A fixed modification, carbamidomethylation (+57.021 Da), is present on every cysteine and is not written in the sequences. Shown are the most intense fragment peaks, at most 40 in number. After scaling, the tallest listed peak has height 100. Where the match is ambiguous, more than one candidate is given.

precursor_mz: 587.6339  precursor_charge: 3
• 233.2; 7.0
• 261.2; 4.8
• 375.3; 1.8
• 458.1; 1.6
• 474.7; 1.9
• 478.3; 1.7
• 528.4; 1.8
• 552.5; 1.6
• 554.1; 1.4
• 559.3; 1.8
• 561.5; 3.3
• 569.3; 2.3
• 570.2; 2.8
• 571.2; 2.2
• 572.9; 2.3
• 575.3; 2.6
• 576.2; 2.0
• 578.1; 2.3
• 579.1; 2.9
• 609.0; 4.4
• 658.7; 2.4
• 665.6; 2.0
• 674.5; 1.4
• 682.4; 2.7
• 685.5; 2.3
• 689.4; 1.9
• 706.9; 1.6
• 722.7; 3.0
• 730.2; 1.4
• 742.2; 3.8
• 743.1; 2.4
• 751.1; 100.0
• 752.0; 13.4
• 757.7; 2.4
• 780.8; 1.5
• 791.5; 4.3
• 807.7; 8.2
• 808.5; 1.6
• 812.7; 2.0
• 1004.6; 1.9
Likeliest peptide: FLGNLDHFQQWLSR
Probability: 99%
Precursor mass error: +0.2 ppm; Matched intensity: 62%; Bond coverage: 5 of 13; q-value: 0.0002; Order taken from the database: N4-L5, D6-Q10, W11-R14
Fragment matches:
m/z 233.2: a2+
m/z 261.2: b2+
m/z 561.5: y4+
m/z 609.0: y9++
m/z 722.7: y11++
m/z 751.1: y12++
m/z 807.7: y13++

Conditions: Derived from Magallana gigas. Sample conditions: material: gill mitochondria; extract: phosphoprotein-enriched mitochondrial proteins. Protease: trypsin. Fragments were measured at unit resolution, so match them within 0.5 m/z.